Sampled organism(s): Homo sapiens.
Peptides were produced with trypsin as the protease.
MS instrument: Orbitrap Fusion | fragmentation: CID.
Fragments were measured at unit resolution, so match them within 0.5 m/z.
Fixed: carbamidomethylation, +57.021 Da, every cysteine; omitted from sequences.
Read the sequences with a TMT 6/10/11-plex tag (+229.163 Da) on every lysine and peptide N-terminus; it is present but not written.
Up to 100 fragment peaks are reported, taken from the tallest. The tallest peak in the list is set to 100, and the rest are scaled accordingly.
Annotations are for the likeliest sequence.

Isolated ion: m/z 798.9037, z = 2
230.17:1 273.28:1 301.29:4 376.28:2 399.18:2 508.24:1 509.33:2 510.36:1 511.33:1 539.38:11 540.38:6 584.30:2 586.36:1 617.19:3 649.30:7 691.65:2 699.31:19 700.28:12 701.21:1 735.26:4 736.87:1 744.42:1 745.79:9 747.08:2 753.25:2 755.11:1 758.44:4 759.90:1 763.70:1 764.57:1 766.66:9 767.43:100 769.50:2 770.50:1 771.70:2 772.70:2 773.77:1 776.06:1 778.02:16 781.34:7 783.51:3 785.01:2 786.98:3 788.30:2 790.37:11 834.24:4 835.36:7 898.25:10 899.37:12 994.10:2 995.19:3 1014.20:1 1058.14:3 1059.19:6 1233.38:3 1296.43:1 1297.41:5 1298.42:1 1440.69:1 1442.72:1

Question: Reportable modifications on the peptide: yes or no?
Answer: Yes, modified as follows: oxidation on M7.

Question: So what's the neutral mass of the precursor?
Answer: That works out to 1595.793 Da: (m/z − 1.00728) × 2.

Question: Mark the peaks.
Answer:
539.38: y2 +YK
898.25: y5 +PM[Oxidation]D
301.29: b1 +A
699.31: b5
783.51: y4-H2O

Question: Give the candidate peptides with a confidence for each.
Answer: APGEDPM[Oxidation]DYK
Estimated confidence: very high, 99%
Lower-ranked matches: none

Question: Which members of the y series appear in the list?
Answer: y2 and y5.

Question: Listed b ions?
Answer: b1 and b5.

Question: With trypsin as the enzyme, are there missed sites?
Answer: No, none.

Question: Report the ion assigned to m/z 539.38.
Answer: m/z 539.38 represents y2, namely the last 2 residues (YK), charge 1+.